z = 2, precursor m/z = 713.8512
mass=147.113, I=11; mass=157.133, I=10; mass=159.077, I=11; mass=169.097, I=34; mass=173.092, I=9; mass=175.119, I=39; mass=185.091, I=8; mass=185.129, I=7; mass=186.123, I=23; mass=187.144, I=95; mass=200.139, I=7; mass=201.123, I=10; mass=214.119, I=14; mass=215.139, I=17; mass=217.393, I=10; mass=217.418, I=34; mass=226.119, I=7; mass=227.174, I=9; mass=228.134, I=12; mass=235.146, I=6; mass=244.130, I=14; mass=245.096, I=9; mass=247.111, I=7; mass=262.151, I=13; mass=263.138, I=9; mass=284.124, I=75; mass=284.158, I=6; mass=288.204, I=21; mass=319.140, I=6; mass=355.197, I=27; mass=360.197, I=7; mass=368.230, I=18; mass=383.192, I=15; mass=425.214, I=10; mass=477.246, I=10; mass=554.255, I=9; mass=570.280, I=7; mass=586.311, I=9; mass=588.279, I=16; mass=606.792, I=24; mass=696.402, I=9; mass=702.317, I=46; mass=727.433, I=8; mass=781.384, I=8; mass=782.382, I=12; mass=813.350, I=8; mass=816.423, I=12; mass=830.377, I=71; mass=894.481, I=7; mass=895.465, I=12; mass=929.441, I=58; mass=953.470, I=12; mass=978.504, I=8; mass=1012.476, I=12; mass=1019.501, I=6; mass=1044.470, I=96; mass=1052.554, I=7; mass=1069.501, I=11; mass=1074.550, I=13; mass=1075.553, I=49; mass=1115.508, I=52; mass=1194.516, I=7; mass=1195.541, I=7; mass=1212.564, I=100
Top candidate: TLPADVQNYYSR
Conf.: 0.99
Modifications: none
Mass error: -0.7 ppm
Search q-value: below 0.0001
Protein: Protein SCAF11 (SCAF11, Q99590)
Organism: Homo sapiens
Neutral mass: 1425.688 Da
Order not shown by the fragments: T1-L2
Interpreted peaks: y1 at 175.12 | y2 at 262.15 | y3 at 425.21 | y4 at 588.28 | y5 at 702.32 | y6 at 830.38 | y7 at 929.44 | y8 at 1044.47 | y9 at 1115.51 | y10 at 1212.56 | y10++ at 606.79 | b2 at 215.14 | y6-NH3 at 813.35 | y10-NH3 at 1195.54 | a2 at 187.14 | PA internal at 169.10 | VQ-CO internal at 200.14 | VQ internal at 228.13 | PAD internal at 284.12 | PADV internal at 383.19

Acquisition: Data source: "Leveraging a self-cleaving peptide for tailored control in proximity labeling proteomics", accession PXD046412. Species: Homo sapiens. Experimental condition: material: cells; extract: streptavidin pull-down of biotinylated proteins. The digesting enzyme was trypsin. Source instrument: Q Exactive HF. Fragments with a clear isotope pattern were recalculated as singly charged ions.